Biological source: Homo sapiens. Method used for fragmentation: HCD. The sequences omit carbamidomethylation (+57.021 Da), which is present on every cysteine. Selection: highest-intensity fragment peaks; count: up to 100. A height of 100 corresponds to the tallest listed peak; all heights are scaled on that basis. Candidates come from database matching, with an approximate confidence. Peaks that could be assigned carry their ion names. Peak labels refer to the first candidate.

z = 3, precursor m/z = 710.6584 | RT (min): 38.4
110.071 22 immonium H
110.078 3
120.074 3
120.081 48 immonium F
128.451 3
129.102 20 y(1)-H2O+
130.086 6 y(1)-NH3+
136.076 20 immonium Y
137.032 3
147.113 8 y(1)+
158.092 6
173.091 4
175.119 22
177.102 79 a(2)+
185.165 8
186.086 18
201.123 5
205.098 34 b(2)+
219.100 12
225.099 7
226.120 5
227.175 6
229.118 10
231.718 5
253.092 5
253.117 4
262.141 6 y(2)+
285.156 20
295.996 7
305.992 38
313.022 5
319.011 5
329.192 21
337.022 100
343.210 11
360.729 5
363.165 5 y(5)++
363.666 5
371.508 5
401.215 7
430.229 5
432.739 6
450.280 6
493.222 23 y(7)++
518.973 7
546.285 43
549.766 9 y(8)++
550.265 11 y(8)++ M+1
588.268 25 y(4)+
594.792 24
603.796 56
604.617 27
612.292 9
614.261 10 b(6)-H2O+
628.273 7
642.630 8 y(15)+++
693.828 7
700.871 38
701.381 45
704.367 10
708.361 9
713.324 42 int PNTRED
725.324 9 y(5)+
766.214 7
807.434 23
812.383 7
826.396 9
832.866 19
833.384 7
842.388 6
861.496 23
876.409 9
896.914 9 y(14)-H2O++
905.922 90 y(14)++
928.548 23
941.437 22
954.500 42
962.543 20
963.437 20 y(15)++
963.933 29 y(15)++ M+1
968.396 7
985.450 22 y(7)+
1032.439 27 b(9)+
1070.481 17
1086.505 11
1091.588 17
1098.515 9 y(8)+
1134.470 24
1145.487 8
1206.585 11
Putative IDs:
- GFDPNTREDLPYHYYDK [99%]
Elemental formula: C97H132N24O31 | Calculated mass: 2128.9490 Da | Error: +2.0 ppm | Matched intensity: 38% | Backbone bonds with an ion: 8 of 16 | Protein match: Alpha-N-acetylneuraminate alpha-2,8-sialyltransferase ST8SIA3 (ST8SIA3, O43173) | Position in protein: 325-341 | Taxon: Homo sapiens | Observed mass: 2128.953 Da | Order not shown by the fragments: G1-F2, P4-D9, P11-Y12